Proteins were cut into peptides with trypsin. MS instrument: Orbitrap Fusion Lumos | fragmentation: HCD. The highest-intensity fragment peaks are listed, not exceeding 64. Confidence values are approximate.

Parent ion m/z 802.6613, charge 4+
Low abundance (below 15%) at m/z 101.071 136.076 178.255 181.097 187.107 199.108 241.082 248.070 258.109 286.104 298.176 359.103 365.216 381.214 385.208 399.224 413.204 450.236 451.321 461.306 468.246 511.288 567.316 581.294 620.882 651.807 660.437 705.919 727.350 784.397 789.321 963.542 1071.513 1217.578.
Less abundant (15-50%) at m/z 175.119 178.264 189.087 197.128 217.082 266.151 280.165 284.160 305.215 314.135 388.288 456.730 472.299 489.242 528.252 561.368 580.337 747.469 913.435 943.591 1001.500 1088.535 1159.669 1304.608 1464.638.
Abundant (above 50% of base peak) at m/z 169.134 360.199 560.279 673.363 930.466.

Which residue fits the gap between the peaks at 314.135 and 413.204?
For a gap of 99.069, the match is valine (V), with residue mass 99.068.

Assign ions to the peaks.
175.119  y1
360.199  y3
489.242  y4
560.279  y5
673.363  y6
930.466  y8
1001.500  y9
1088.535  y10
1217.578  y11
1304.608  y12
1464.638  y13
217.082  b2
314.135  b3
413.204  b4
1159.669  b8
580.337  b8 2+
784.397  y7-H2O
913.435  y8-NH3
456.730  y8-H2O 2+
1071.513  y10-NH3
581.294  b6-H2O
189.087  a2
385.208  a4
169.134  int. PV-CO
181.097  int. PT-H2O
187.107  int. VS
197.128  int. PV
199.108  int. PT
248.070  int. C[Carbamidomethyl]S
258.109  int. QE
266.151  int. PVS-H2O
280.165  int. PTV-H2O
284.160  int. PVS
298.176  int. PTV
399.224  int. PTVT
511.288  int. PVSVQ
561.368  int. QK[TMTpro]
660.437  int. VQK[TMTpro]
747.469  int. SVQK[TMTpro]
943.591  int. PVSVQK[TMTpro]
101.071  Q immonium
305.215  intact tag

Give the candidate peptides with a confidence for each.
SEPVSVQK[TMTpro]PTVTSVC[Carbamidomethyl]SESAQELAEGQR, 99%

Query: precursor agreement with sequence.
Error in ppm: +3.5 (calculated m/z 802.6585).